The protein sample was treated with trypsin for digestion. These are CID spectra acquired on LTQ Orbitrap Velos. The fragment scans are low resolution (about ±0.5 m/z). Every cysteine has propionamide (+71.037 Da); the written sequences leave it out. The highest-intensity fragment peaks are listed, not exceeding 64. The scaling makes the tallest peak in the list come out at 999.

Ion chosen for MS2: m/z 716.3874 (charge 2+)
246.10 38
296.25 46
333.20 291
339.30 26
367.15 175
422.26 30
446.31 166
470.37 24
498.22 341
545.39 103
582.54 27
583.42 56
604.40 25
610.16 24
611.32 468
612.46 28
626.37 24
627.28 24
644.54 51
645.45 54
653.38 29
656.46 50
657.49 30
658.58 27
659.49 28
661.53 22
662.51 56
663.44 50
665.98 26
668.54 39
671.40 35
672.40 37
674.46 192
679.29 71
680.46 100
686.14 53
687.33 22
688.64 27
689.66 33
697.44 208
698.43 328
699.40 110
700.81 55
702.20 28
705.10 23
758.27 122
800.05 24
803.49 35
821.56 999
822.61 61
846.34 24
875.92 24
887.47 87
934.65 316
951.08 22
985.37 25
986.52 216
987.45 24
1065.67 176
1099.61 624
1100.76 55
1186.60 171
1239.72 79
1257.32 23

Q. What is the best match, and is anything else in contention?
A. [-17.0265]-QIAAMIFEVISAR [0.99]

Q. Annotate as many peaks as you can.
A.
246.10,y2
333.20,y3
446.31,y4
545.39,y5
674.46,y6
821.56,y7
934.65,y8
1065.67,y9
604.40,y11++
296.25,b3
367.15,b4
498.22,b5
611.32,b6
758.27,b7
887.47,b8
986.52,b9
1099.61,b10
1186.60,b11
656.46,y6-H2O
803.49,y7-H2O
1239.72,b12-H2O
339.30,a4
612.46,b6 isotope
822.61,y7 isotope
987.45,b9 isotope
1100.76,b10 isotope